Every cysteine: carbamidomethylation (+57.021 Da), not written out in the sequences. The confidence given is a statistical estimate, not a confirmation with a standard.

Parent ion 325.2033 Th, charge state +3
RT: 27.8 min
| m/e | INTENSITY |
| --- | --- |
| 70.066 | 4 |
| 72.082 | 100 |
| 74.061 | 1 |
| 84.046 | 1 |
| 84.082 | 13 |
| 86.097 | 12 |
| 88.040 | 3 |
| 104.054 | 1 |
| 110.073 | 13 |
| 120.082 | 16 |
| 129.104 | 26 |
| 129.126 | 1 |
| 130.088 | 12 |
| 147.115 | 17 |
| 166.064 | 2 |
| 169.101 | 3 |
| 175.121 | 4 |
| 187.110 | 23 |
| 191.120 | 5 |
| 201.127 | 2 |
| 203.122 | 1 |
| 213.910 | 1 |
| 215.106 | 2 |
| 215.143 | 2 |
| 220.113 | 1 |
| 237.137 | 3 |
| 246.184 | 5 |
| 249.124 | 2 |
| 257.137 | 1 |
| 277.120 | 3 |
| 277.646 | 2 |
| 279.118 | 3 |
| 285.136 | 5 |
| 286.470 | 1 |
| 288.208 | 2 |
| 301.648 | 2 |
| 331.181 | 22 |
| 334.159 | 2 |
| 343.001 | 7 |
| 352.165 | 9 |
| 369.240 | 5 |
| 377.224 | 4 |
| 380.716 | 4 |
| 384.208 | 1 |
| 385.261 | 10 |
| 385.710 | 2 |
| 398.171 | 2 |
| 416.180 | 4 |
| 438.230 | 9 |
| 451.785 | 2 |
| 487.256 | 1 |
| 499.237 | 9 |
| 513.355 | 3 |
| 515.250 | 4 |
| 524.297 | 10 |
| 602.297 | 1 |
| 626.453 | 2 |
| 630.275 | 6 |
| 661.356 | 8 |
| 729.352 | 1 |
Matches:
* AFELKPLR (prob. 70%)
Precursor neutral mass: 972.588 Da
What each peak is: 120.082 (immonium F), 84.082 (immonium K-NH3), 86.097 (immonium L/I), 385.261 (y3), 191.120 (a2), 369.240 (y6-H2O++), 175.121 (y1), 70.066 (immonium P), 513.355 (y4), 451.785 (y7++), 626.453 (y5), 288.208 (y2), 84.046 (immonium E-H2O)

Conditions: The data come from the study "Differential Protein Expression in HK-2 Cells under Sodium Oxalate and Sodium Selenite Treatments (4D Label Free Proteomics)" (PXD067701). The sample comes from Homo sapiens. The sample: strain: HK-2; material: cells. The proteins had been digested by trypsin. Spectra from Q Exactive, fragmentation method HCD.